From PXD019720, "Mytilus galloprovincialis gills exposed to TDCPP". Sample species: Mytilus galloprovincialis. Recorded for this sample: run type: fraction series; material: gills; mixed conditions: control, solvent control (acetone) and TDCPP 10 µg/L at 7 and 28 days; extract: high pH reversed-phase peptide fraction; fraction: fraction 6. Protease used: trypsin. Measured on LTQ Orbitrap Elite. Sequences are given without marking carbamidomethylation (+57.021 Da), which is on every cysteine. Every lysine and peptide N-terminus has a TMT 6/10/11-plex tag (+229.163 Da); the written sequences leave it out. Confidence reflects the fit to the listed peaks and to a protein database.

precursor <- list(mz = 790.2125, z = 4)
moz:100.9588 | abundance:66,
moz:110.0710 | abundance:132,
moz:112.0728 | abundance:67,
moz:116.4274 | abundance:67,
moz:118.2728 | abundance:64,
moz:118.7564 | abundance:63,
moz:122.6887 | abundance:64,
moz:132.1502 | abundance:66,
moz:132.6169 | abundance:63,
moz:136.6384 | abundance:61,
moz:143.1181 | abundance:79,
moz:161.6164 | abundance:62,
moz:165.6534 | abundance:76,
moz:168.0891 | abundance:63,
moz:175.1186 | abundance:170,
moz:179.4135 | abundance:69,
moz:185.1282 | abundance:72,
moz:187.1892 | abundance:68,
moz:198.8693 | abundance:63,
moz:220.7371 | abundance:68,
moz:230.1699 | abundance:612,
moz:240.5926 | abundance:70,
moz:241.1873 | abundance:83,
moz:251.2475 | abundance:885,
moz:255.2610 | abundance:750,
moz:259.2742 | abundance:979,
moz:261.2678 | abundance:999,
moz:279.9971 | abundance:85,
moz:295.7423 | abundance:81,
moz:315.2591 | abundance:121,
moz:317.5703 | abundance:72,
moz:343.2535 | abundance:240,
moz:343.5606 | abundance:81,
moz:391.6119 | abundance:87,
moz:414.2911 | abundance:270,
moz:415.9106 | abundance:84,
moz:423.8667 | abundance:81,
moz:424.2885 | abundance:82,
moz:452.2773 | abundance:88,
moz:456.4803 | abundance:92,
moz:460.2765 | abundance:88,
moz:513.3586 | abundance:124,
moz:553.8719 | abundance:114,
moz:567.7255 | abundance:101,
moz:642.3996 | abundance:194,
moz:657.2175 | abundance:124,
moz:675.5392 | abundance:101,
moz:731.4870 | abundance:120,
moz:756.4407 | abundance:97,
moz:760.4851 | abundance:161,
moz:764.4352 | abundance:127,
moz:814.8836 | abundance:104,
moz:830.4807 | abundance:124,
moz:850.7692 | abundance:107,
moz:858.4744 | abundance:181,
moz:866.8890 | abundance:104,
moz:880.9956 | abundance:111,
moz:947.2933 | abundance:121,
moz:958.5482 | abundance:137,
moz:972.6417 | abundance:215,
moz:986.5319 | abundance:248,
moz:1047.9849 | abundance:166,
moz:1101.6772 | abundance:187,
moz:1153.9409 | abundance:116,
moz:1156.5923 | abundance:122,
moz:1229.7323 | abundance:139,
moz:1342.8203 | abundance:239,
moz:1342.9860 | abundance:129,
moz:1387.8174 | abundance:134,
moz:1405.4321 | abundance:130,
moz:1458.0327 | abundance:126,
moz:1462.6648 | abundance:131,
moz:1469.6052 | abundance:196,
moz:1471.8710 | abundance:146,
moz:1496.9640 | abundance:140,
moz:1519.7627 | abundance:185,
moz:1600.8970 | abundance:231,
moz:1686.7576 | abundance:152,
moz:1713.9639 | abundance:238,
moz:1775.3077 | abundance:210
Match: IAVESEQTKLEELQEVIDKLR (confident, 99%)
Modifications: only the fixed ones | Chemical formula: C131[13C]12H244N31[15N]3O44 | Calculated mass: 3156.8214 Da | Cleavages seen: 14 of 20 | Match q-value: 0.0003 | Measured neutral mass: 3156.821 Da | Order not fixed by the main ion series: S5-E6, T8-L10, V16-I17, D18-L20
Fragment matches: 175.1186 = y1+; 230.1699 = tag ion; 315.2591 = a1+; 343.2535 = b1+; 414.2911 = b2+; 513.3586 = b3+; 642.3996 = b4+; 760.4851 = y4+; 830.4807 = a6+; 858.4744 = b6+; 972.6417 = y6+; 986.5319 = b7+; 1101.6772 = y7+; 1229.7323 = y8+; 1342.8203 = y9+; 1471.8710 = y10+; 1600.8970 = y11+